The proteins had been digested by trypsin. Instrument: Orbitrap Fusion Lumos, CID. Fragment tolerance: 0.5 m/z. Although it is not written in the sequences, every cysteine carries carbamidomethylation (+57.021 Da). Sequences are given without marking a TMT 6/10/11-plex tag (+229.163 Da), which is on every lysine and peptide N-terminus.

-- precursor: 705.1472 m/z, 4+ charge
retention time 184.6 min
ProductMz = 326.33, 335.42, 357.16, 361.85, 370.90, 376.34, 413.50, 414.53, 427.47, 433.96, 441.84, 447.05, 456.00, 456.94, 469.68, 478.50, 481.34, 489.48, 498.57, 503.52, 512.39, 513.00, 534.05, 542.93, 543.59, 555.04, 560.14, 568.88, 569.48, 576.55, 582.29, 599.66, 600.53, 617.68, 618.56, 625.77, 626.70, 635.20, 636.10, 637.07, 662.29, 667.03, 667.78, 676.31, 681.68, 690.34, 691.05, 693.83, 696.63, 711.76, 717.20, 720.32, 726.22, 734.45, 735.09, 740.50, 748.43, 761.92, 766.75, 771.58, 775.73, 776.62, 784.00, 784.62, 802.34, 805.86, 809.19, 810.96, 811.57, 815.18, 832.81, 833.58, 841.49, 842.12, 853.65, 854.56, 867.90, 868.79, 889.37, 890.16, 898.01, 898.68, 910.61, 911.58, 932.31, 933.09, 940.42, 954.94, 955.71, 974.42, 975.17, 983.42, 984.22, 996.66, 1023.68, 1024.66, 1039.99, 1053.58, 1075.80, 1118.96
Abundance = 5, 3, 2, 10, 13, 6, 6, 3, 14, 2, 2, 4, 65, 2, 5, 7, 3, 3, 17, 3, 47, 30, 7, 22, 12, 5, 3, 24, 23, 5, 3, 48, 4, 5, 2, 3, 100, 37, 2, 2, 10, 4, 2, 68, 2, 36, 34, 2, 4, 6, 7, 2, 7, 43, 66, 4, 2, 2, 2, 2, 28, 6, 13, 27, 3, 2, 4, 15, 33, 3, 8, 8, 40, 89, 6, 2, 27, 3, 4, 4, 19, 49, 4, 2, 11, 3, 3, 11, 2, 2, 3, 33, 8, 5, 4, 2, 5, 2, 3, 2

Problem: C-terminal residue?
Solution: Lysine [K].

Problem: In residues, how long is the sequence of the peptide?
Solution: 22 residues.

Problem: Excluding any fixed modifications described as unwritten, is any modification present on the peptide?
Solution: Nope.

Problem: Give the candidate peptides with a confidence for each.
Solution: NHTSALGLLDVAQALEQNHSLK (0.99)

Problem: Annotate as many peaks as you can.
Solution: b5^2+ = 370.90, y1 = 376.34, b6^2+ = 427.47, b7^2+ = 456.00, b2 = 481.34, y2 = 489.48, b8^2+ = 512.39, y7^2+ = 542.93, b9^2+ = 568.88, b3 = 582.29, b10^2+ = 626.70, y9^2+ = 635.20, b11^2+ = 676.31, y11^2+ = 734.45, b13^2+ = 775.73, y12^2+ = 784.00, b14^2+ = 810.96, y13^2+ = 841.49, b15^2+ = 867.90, y14^2+ = 898.01, b7 = 910.61, b7 iso1 = 911.58, b16^2+ = 932.31, y15^2+ = 954.94, y16^2+ = 983.42, b8 = 1023.68, b8 iso1 = 1024.66

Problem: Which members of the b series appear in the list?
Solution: b2, b3, b5, b6, b7, b8, b9, b10, b11, b13, b14, b15 and b16.